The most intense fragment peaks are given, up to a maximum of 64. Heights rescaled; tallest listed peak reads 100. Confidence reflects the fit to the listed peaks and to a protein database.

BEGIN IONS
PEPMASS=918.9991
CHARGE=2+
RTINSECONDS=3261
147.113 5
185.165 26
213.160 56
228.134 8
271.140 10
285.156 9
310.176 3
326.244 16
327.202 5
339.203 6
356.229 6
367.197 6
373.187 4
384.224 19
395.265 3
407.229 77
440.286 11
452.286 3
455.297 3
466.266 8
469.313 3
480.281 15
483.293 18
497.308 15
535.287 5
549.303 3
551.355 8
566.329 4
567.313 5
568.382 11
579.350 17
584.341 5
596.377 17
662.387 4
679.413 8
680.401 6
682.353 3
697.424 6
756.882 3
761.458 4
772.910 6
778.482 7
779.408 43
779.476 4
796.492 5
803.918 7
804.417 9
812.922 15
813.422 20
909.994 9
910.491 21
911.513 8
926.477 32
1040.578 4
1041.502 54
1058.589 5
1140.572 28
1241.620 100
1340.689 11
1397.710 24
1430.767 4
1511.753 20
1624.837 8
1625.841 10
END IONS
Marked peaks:
- y1, 147.113
- a2, 185.165
- b2, 213.160
- int. LN, 228.134
- int. NGV, 271.140
- int. LNG, 285.156
- y2, 310.176
- b3, 326.244
- int. VLN, 327.202
- int. PFQ, 373.187
- int. VLNG, 384.224
- y3, 407.229
- b4, 440.286
- a5, 469.313
- b5-NH3, 480.281
- b5, 497.308
- y4, 535.287
- a6, 568.382
- b6-NH3, 579.350
- b6, 596.377
- b7-H2O, 679.413
- b7-NH3, 680.401
- y5, 682.353
- b7, 697.424
- b8-H2O, 778.482
- y6, 779.408
- b8, 796.492
- y14-H2O^2+, 803.918
- y14-H2O^2+ 13C, 804.417
- y14^2+, 812.922
- y14^2+ 13C, 813.422
- parent-H2O^2+, 909.994
- parent-NH3^2+, 910.491
- b9, 911.513
- y7, 926.477
- b10-H2O, 1040.578
- y8, 1041.502
- b10, 1058.589
- y9, 1140.572
- y10, 1241.620
- y11, 1340.689
- y12, 1397.710
- b13, 1430.767
- y13, 1511.753
- y14, 1624.837
- y14 13C, 1625.841
Proposed peptide: IVLNGVTVDFPFQPYK
How sure: 0.99
Elemental formula: C89H133N19O23; Calculated mass: 1835.9822 Da; Matched intensity: 89%

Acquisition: The sample: run type: standard. The spectra were recorded with HCD fragmentation. Material: synthetic peptides.